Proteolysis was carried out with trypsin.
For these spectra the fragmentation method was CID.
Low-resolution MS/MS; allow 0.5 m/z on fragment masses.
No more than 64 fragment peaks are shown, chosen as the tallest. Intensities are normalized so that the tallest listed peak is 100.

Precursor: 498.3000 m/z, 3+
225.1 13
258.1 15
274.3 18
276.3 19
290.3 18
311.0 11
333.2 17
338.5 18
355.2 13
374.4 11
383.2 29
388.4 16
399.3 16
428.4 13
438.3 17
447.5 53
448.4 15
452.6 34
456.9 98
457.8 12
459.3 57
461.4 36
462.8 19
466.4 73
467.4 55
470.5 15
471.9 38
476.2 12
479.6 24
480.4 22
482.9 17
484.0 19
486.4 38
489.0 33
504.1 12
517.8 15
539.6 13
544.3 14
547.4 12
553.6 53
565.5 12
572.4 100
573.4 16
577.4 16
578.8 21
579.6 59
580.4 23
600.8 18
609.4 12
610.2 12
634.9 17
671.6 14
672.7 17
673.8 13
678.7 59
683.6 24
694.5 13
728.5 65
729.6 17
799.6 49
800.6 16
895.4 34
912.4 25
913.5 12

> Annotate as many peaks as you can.
mz,ion
225.1,b2
374.4,b7-H2O++
383.2,b7++
388.4,y3
459.3,y4
461.4,b9++
466.4,b4
517.8,b10++
547.4,b5-H2O
553.6,b11++
565.5,b5
572.4,y5
573.4,y5 iso1
610.2,b12++
634.9,y12++
671.6,y6
678.7,y13++
694.5,b6
728.5,y7
729.6,y7 iso1
799.6,y8
800.6,y8 iso1

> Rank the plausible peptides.
- HSLKVEAGVIAIQK (confidence 99%)

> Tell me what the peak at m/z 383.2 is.
m/z 383.2 = b7++; the first 7 residues (HSLKVEA), charge 2+.